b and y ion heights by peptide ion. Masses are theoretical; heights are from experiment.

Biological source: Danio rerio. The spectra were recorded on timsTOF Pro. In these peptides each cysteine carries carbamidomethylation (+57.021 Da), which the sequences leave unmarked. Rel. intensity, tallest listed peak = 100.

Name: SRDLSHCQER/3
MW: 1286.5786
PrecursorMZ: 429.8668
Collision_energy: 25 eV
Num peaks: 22
244.14 12 b2
296.63 4 y4²⁺
304.16 13 y2
348.67 24 b6²⁺
359.17 22 b3
365.16 40 y5²⁺
408.67 11 y6²⁺
428.69 6 b7²⁺
432.22 24 y3
465.22 11 y7²⁺
472.25 16 b4
492.72 7 b8²⁺
522.73 16 y8²⁺
557.24 8 b9²⁺
559.28 79 b5
592.25 100 y4
696.34 16 b6
729.31 15 y5
816.34 9 y6
856.37 2 b7
929.43 1 y7
1044.45 6 y8

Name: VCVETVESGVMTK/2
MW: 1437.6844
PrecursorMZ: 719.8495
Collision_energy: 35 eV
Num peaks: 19
248.16 19 y2
260.11 65 b2
359.17 60 b3
379.20 63 y3
478.27 25 y4
488.22 71 b4
535.29 26 y5
589.27 31 b5
622.32 43 y6
688.33 16 b6
751.37 100 y7
817.38 10 b7
850.43 30 y8
951.48 37 y9
961.43 11 b9
1060.50 13 b10
1080.52 45 y10
1179.59 25 y11
1339.62 15 y12

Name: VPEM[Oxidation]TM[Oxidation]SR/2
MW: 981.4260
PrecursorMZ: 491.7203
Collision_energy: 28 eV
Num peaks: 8
262.15 58 y2
326.17 28 b3
409.19 9 y3
473.21 47 b4
510.23 100 y4
657.27 97 y5
786.31 91 y6
883.36 63 y7

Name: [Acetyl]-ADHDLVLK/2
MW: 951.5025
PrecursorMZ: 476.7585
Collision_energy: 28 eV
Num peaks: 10
260.20 8 y2
366.14 32 b3
472.35 19 y4
481.17 100 b4
587.38 9 y5
594.25 63 b5
693.32 28 b6
724.44 8 y6
806.40 21 b7
839.46 8 y7

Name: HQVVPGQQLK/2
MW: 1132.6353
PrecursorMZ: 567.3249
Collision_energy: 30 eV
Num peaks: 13
260.20 34 y2
266.12 25 b2
365.19 47 b3
464.26 69 b4
561.31 31 b5
573.34 11 y5
618.34 46 b6
670.39 100 y6
746.39 37 b7
769.46 11 y7
868.53 58 y8
874.45 58 b8
996.58 70 y9

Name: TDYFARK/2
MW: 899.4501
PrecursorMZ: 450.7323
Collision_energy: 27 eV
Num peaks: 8
303.21 11 y2
374.25 16 y3
380.15 4 b3
521.32 100 y4
598.25 23 b5
684.38 62 y5
754.35 15 b6
799.41 40 y6

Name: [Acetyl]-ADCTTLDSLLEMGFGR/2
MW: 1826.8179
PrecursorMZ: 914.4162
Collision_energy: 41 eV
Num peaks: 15
229.08 75 b2
232.14 22 y2
379.21 70 y3
389.11 80 b3
436.23 17 y4
490.16 89 b4
567.27 100 y5
696.31 38 y6
704.29 78 b6
809.40 38 y7
819.32 36 b7
906.35 69 b8
922.48 80 y8
1009.51 55 y9
1132.52 41 b10

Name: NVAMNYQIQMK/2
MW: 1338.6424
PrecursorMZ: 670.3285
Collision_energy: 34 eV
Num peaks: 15
214.12 8 b2
278.15 18 y2
285.16 85 b3
406.21 52 y3
416.20 56 b4
519.30 100 y4
530.24 23 b5
647.35 53 y5
693.30 45 b6
810.42 42 y6
821.36 18 b7
924.46 28 y7
934.45 39 b8
1055.50 41 y8
1126.54 40 y9

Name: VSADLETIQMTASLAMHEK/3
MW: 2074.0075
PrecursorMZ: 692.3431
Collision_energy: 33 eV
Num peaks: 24
373.17 23 b4
413.21 29 y3
443.73 56 y8²⁺
486.26 57 b5
494.25 47 y9²⁺
544.25 30 y4
615.29 100 y5
615.30 55 b6
623.80 68 y11²⁺
680.34 58 y12²⁺
716.35 23 b7
728.38 71 y6
795.39 77 y14²⁺
815.41 12 y7
829.43 32 b8
851.93 27 y15²⁺
886.45 19 y8
909.44 39 y16²⁺
944.96 30 y17²⁺
957.49 23 b9
987.49 32 y9
988.48 61 y18²⁺
1118.53 14 y10
1359.68 13 y12

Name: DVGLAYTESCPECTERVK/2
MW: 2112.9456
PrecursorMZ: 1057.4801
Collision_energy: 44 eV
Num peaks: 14
215.10 30 b2
272.12 52 b3
385.21 100 b4
402.28 40 y3
456.25 40 b5
531.32 52 y4
619.31 71 b6
632.37 49 y5
720.36 14 b7
792.40 38 y6
849.40 44 b8
936.43 52 b9
1018.50 41 y8
1495.65 29 y12

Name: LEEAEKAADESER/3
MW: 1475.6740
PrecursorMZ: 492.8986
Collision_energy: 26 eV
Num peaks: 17
391.19 58 y3
443.21 6 b4
453.22 41 y8²⁺
517.74 40 y9²⁺
520.24 49 y4
553.26 82 y10²⁺
572.26 14 b5
587.27 14 b11²⁺
617.78 100 y11²⁺
635.26 23 y5
682.30 35 y12²⁺
706.30 46 y6
777.34 72 y7
842.43 6 b8
905.43 6 y8
1034.47 19 y9
1105.51 11 y10

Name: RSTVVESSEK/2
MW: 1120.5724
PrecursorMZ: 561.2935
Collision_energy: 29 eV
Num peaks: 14
276.16 39 y2
345.19 28 b3
363.19 42 y3
444.26 80 b4
450.22 97 y4
543.32 100 b5
579.26 24 y5
672.37 81 b6
678.33 53 y6
759.40 61 b7
777.40 84 y7
846.43 64 b8
965.48 9 y9
975.47 34 b9

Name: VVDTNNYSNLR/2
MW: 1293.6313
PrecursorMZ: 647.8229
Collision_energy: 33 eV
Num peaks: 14
288.20 28 y2
314.17 45 b3
402.25 39 y3
415.22 22 b4
489.28 26 y4
529.26 31 b5
643.30 43 b6
652.34 100 y5
766.38 42 y6
806.37 13 b7
880.43 16 y7
981.47 40 y8
1096.50 64 y9
1195.57 6 y10

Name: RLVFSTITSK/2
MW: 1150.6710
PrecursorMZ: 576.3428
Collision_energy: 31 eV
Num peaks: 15
234.14 77 y2
335.19 100 y3
369.26 54 b3
448.28 67 y4
516.33 24 b4
549.32 36 y5
603.36 46 b5
636.36 33 y6
704.41 54 b6
783.42 45 y7
817.49 59 b7
882.49 33 y8
918.54 46 b8
995.58 12 y9
1005.57 53 b9